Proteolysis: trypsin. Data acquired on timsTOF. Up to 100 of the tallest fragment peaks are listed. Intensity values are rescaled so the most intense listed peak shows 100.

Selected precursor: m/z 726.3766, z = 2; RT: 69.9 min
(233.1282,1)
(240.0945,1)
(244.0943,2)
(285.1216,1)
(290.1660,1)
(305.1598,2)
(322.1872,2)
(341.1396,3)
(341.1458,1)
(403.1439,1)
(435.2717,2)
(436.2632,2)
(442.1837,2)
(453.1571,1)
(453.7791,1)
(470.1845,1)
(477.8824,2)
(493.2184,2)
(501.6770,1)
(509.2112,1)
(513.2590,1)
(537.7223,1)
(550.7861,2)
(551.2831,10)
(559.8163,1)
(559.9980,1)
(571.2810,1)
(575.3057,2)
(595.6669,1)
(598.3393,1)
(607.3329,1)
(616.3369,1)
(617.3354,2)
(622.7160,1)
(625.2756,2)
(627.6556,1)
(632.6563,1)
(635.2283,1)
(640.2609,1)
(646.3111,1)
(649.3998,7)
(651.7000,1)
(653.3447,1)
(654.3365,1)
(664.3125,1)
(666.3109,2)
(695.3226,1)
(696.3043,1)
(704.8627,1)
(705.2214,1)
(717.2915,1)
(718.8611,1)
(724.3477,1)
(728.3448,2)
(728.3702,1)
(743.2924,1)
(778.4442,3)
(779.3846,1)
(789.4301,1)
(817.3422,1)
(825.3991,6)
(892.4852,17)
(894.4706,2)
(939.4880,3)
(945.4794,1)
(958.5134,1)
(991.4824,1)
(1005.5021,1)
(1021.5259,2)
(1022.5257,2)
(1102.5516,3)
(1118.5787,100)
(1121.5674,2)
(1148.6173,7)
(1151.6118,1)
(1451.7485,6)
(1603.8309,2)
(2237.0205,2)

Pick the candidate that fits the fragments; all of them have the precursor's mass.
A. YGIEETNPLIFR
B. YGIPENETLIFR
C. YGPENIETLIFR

YGIPENETLIFR (B).

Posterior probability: 0.99
What each peak is: internal EN (244.0943), y2-NH3 (305.1598), y2 (322.1872), internal PEN (341.1458), y3 (435.2717), internal PENE (470.1845), y9-H2O 2+ (550.7861), y9-NH3 2+ (551.2831), y10-H2O 2+ (607.3329), y10 2+ (616.3369), y5 (649.3998), y6 (778.4442), y7 (892.4852), y8 (1021.5259), y8 isotope (1022.5257), y9 (1118.5787), precursor (1451.7485)